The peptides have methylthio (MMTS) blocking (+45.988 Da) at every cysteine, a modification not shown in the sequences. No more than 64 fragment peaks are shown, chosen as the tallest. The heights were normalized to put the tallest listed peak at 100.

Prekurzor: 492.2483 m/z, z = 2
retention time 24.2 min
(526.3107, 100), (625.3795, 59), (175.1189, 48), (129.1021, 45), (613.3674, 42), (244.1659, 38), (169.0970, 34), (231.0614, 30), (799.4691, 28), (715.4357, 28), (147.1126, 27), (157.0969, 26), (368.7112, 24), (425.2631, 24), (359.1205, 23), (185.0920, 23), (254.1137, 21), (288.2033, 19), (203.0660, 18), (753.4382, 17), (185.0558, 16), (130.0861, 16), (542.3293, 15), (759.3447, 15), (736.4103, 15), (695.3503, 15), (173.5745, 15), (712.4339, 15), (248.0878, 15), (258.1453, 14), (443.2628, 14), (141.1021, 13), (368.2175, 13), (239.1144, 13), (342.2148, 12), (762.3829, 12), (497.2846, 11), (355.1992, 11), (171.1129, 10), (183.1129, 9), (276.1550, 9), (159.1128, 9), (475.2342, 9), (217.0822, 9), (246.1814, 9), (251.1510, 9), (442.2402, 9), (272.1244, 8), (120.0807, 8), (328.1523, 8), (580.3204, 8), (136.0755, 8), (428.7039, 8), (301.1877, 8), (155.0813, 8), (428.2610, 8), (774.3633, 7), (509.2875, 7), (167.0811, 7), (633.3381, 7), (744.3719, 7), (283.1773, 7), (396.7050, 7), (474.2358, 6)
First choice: DDQVTHIR
Assignment confidence: 99%
Modified residues: none; Chemical formula: C40H66N14O15; Calculated monoisotopic mass: 982.4832 Da; Mass error: -1.2 ppm; Share of listed intensity explained: 35%; Bonds covered: 6 of 7; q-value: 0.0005; Peptide ends: one end was not made by the enzyme
Marked peaks:
y_1	175.1189
a_2	203.0660
b_2	231.0614
y_2	288.2033
b_3	359.1205
y_6-H2O++	368.2175
y_6-NH3++	368.7112
y_3	425.2631
y_4-NH3	509.2875
y_4	526.3107
y_5	625.3795
y_6-NH3	736.4103
y_6	753.4382

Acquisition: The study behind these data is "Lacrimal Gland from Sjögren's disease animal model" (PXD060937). Material from Mus musculus was analysed. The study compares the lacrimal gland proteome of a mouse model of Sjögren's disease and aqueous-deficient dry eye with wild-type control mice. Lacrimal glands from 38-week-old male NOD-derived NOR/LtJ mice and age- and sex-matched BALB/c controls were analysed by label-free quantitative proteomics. The sample: material: lacrimal gland; strain: NOR/LtJ (NOD-derived); health: Sjögren's disease model (dry eye); time: 38 weeks of age; extract: urea lysate, S-Trap tryptic digest. Protein digestion was performed with trypsin. The fragmentation method was HCD, and the measurements were made on Orbitrap Fusion ETD.